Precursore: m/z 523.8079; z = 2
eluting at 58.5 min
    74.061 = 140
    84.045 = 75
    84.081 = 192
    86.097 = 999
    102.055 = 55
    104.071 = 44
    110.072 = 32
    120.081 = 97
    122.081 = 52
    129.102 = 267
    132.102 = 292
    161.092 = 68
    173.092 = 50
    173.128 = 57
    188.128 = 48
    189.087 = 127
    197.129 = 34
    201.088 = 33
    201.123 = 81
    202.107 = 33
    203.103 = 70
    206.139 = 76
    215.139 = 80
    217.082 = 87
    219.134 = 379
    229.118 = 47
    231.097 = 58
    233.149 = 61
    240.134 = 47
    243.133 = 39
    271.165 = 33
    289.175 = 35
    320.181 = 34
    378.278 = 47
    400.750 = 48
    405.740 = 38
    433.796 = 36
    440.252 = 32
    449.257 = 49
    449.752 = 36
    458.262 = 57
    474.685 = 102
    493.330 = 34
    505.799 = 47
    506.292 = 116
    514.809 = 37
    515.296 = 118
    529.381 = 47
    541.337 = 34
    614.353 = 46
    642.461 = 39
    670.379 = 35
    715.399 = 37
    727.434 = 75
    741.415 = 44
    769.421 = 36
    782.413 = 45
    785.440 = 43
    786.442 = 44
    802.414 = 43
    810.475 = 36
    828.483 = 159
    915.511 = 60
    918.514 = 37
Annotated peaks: [(132.102, "y1"), (219.134, "y2"), (320.181, "y3"), (918.514, "y8"), (614.353, "b5"), (727.434, "b6"), (828.483, "b7"), (915.511, "b8"), (458.262, "b8++"), (201.123, "y2-H2O"), (240.134, "b2-H2O"), (810.475, "b7-H2O"), (405.740, "b7-H2O++"), (449.257, "b8-H2O++"), (449.752, "b8-NH3++"), (515.296, "precursor-NH3++"), (161.092, "internal-TS-CO"), (189.087, "internal-TS"), (197.129, "internal-LT-H2O"), (215.139, "internal-LT"), (229.118, "internal-ID"), (74.061, "Imm-T"), (84.045, "Imm-E-H2O"), (84.081, "Imm-K-NH3"), (86.097, "Imm-L/I"), (102.055, "Imm-E")]
Peptide candidates:
* KEKIDLTSL: 99%
Modifications: none
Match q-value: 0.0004
Protein match: Schlafen family member 5 (SLFN5, Q08AF3)
Precursor neutral mass: 1045.601 Da
Order not shown by the fragments: E2-D5

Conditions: Sampled organism(s): Homo sapiens. Sample conditions: strain: HMy2.C1R transfected with HLA-B*40:02; material: B lymphoblastoid cells; extract: HLA class I-bound peptides (W6/32 immunoaffinity, acid elution). The peptides were measured without protease digestion. These are HCD spectra acquired on Q Exactive.